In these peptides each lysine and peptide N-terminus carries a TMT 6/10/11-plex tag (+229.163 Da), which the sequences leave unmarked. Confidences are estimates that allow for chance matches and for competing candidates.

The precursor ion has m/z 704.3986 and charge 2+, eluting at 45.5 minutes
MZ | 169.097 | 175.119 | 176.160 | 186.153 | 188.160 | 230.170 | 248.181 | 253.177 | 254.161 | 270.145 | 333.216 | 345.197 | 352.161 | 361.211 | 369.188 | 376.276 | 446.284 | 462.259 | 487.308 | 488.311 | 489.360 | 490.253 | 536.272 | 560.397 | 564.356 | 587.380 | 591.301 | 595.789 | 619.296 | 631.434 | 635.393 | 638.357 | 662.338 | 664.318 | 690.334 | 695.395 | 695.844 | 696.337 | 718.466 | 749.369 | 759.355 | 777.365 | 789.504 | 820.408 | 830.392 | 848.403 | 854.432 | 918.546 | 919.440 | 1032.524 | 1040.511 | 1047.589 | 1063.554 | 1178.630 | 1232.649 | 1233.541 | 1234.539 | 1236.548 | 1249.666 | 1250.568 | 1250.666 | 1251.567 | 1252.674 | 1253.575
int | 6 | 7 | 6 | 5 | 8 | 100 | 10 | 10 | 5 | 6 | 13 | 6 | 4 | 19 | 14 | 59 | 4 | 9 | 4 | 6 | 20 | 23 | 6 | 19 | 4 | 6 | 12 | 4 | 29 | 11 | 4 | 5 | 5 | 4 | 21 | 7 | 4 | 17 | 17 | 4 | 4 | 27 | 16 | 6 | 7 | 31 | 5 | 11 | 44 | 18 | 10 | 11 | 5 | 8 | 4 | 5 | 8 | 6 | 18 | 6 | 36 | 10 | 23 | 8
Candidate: MEEASAAIK
Posterior probability: 99%
Monoisotopic mass: 1406.7845 Da
Error: -1.3 ppm
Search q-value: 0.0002
Protein match: Putative helicase Ski2 (tst, Q9BI21)
Species: Drosophila melanogaster
Precursor neutral mass: 1406.783 Da
Order not fixed by the main ion series: none
Fragment assignments:
mz,ion
230.170,cleaved tag
376.276,y1
919.440,b7
848.403,b6
619.296,b3
777.365,b5
490.253,b2
690.334,b4
489.360,y2
560.397,y3
361.211,b1
1032.524,b8
718.466,y5
789.504,y6
333.216,a1
591.301,a3
631.434,y4
1047.589,y8
918.546,y7
462.259,a2
830.392,b6-H2O
695.395,precursor-H2O(2+)
820.408,a6
662.338,a4
749.369,a5
759.355,b5-H2O

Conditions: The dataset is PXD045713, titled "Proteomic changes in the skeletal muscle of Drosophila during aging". Derived from Drosophila melanogaster. Digestion of the proteins employed trypsin. MS instrument: Orbitrap Fusion | fragmentation: HCD.